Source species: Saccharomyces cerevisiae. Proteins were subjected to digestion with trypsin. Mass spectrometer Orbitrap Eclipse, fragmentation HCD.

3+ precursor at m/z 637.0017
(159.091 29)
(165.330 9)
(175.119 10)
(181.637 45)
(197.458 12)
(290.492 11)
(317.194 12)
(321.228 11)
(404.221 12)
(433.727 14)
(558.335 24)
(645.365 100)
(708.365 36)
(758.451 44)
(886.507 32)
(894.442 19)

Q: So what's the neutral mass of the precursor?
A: Computed: 1907.983 Da. Method: (m/z − 1.00728) × 3.

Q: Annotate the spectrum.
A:
| m/z | ion |
|---|---|
| 159.091 | immonium W |
| 175.119 | y1 |
| 317.194 | y3 |
| 558.335 | y5 |
| 645.365 | y6 |
| 708.365 | b7 |
| 758.451 | y7 |
| 886.507 | y8 |
| 894.442 | b8 |

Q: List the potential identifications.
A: {"SLHALGEWEQLSQLAAR": "near certain, 99%"}